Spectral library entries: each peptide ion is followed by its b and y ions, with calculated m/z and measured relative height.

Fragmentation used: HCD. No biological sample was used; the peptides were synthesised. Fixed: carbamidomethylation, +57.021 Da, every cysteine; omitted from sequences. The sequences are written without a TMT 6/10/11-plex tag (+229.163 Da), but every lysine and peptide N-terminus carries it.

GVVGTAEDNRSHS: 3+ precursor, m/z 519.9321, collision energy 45
106.050/3.0% <y1>
243.109/11.0% <y2>
287.192/33.0% <b1>
330.141/4.0% <y3>
386.260/100.0% <b2>
485.328/35.0% <b3>
486.242/2.0% <y4>
542.350/46.0% <b4>
600.285/14.0% <y5>
614.828/2.0% <b10²⁺>
643.398/14.0% <b5>
714.435/2.0% <b6>
715.312/5.0% <y6>
844.354/3.0% <y7>
915.391/2.0% <y8>

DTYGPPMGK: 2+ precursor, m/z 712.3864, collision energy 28
331.199/2.0% <y4²⁺>
345.197/79.0% <b1>
376.276/21.0% <y1>
379.725/16.0% <y5²⁺>
433.297/36.0% <y2>
446.245/54.0% <b2>
564.338/6.0% <y3>
609.308/70.0% <b3>
661.390/33.0% <y4>
666.330/100.0% <b4>
758.443/94.0% <y5>
763.382/14.0% <b5>
815.465/70.0% <y6>
978.528/19.0% <y7>
991.476/8.0% <b7>
1048.497/4.0% <b8>
1079.576/22.0% <y8>

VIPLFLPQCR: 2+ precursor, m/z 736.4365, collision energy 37
175.119/10.0% <y1>
329.239/94.0% <b1>
335.150/3.0% <y2>
442.323/61.0% <b2>
515.779/1.0% <y8²⁺>
539.375/2.0% <b3>
560.261/19.0% <y4>
652.460/12.0% <b4>
673.345/7.0% <y5>
799.528/21.0% <b5>
820.413/10.0% <y6>
912.612/12.0% <b6>
933.497/6.0% <y7>
1030.550/100.0% <y8>
1143.634/28.0% <y9>

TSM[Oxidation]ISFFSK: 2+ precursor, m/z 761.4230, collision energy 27
331.218/100.0% <b1>
376.276/63.0% <y1>
418.250/46.0% <b2>
463.308/70.0% <y2>
565.285/49.0% <b3>
610.376/57.0% <y3>
678.369/51.0% <b4>
757.445/40.0% <y4>
765.401/42.0% <b5>
844.477/89.0% <y5>
912.470/32.0% <b6>
957.561/35.0% <y6>
1059.538/15.0% <b7>
1146.570/25.0% <b8>
1191.628/29.0% <y8>

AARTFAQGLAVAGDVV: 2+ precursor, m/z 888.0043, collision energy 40
217.155/5.0% <y2>
301.207/6.0% <b1>
372.244/2.0% <b2>
516.793/40.0% <b8²⁺>
528.346/3.0% <b3>
573.335/78.0% <b9²⁺>
608.854/100.0% <b10²⁺>
629.393/1.0% <b4>
658.388/26.0% <b11²⁺>
693.906/10.0% <b12²⁺>
722.417/4.0% <b13²⁺>
776.462/2.0% <b5>
779.931/30.0% <b14²⁺>
829.465/1.0% <b15²⁺>
847.499/4.0% <b6>
975.557/3.0% <b7>
1032.579/10.0% <b8>
1145.663/5.0% <b9>
1216.700/12.0% <b10>
1315.768/2.0% <b11>
1558.854/3.0% <b14>

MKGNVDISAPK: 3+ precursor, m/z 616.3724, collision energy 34
237.168/8.0% <y2²⁺>
316.202/5.0% <y4²⁺>
359.738/3.0% <b2²⁺>
361.211/2.0% <b1>
376.276/8.0% <y1>
388.249/2.0% <b3²⁺>
445.270/15.0% <b4²⁺>
473.328/47.0% <y2>
494.804/10.0% <b5²⁺>
544.366/8.0% <y3>
552.318/100.0% <b6²⁺>
608.860/18.0% <b7²⁺>
631.398/17.0% <y4>
652.376/17.0% <b8²⁺>
687.894/10.0% <b9²⁺>
743.953/2.0% <y10²⁺>
744.482/10.0% <y5>
859.509/4.0% <y6>
1103.628/2.0% <b6>

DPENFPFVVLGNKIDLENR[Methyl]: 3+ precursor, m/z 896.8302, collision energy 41
189.135/22.0% <y1>
303.178/37.0% <y2>
345.197/100.0% <b1>
432.220/4.0% <y3>
442.250/6.0% <b2>
545.304/52.0% <y4>
565.840/1.0% <y7²⁺>
571.292/21.0% <b3>
622.862/2.0% <y8²⁺>
651.372/5.0% <y9²⁺>
660.331/8.0% <y5>
685.335/69.0% <b4>
707.914/5.0% <y10²⁺>
757.449/12.0% <y11²⁺>
773.415/5.0% <y6>
806.983/3.0% <y12²⁺>
832.404/50.0% <b5>
929.043/6.0% <y14²⁺>
1072.593/3.0% <b15²⁺>
1076.525/13.0% <b7>
1175.593/6.0% <b8>
1244.716/2.0% <y8>
1274.662/3.0% <b9>
1301.737/8.0% <y9>
1414.822/7.0% <y10>
1513.890/6.0% <y11>
1612.958/3.0% <y12>
1760.027/2.0% <y13>
1857.080/5.0% <y14>

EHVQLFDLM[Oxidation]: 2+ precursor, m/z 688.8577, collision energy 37
166.053/44.0% <y1>
279.137/19.0% <y2>
359.213/16.0% <b1>
362.203/100.0% <b4²⁺>
394.164/2.0% <y3>
418.745/25.0% <b5²⁺>
492.279/2.0% <b6²⁺>
496.272/66.0% <b2>
549.793/25.0% <b7²⁺>
595.340/65.0% <b3>
723.399/58.0% <b4>
836.483/18.0% <b5>
983.551/5.0% <b6>
1098.578/19.0% <b7>

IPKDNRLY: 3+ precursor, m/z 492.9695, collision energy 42
182.081/12.0% <y1>
295.165/6.0% <y2>
343.254/75.0% <b1>
399.286/27.0% <b3²⁺>
440.307/1.0% <b2>
451.266/5.0% <y3>
456.800/95.0% <b4²⁺>
513.821/24.0% <b5²⁺>
519.301/3.0% <y6²⁺>
565.309/100.0% <y4>
567.827/69.0% <y7²⁺>
680.336/7.0% <y5>
1134.647/6.0% <y7>

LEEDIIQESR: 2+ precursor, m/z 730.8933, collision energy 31
175.119/35.0% <y1>
262.151/85.0% <y2>
343.254/31.0% <b1>
391.194/4.0% <y3>
472.297/24.0% <b2>
519.252/6.0% <y4>
601.339/14.0% <b3>
632.336/10.0% <y5>
716.366/100.0% <b4>
745.420/76.0% <y6>
829.450/54.0% <b5>
860.447/12.0% <y7>
942.535/54.0% <b6>
989.490/19.0% <y8>
1070.593/26.0% <b7>
1118.532/39.0% <y9>
1199.636/47.0% <b8>
1286.668/19.0% <b9>

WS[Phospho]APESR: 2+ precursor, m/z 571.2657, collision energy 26
175.119/29.0% <y1>
262.151/100.0% <y2>
416.250/9.0% <b1>
488.246/31.0% <y4>
559.283/71.0% <y5>
583.248/18.0% <b2>
654.285/14.0% <b3>
726.282/4.0% <y6>
880.380/39.0% <b5>

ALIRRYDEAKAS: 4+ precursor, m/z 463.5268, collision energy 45
106.050/13.0% <y1>
177.087/9.0% <y2>
280.531/11.0% <b5³⁺>
301.207/25.0% <b1>
342.242/4.0% <b4²⁺>
373.228/100.0% <b7³⁺>
414.291/35.0% <b2>
416.242/7.0% <b8³⁺>
420.292/6.0% <b5²⁺>
439.921/4.0% <b9³⁺>
501.824/6.0% <b6²⁺>
527.375/9.0% <b3>
534.345/11.0% <y3>
559.338/20.0% <b7²⁺>
605.382/11.0% <y4>
623.859/6.0% <b8²⁺>
659.377/25.0% <b9²⁺>
734.425/10.0% <y5>
1317.748/3.0% <b9>

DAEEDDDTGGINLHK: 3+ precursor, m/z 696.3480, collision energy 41
257.171/51.0% <y2²⁺>
313.713/5.0% <y3²⁺>
345.197/27.0% <b1>
370.734/5.0% <y4²⁺>
376.276/100.0% <y1>
416.234/23.0% <b2>
427.276/1.0% <y5²⁺>
455.787/1.0% <y6²⁺>
484.298/1.0% <y7²⁺>
513.335/85.0% <y2>
534.822/1.0% <y8²⁺>
545.277/47.0% <b3>
626.419/18.0% <y3>
674.319/30.0% <b4>
740.462/18.0% <y4>
789.346/32.0% <b5>
853.546/2.0% <y5>
904.373/26.0% <b6>
910.567/2.0% <y6>
967.589/3.0% <y7>
1019.400/36.0% <b7>
1120.448/5.0% <b8>
1177.469/8.0% <b9>
1234.491/26.0% <b10>
1347.575/2.0% <b11>
1461.618/2.0% <b12>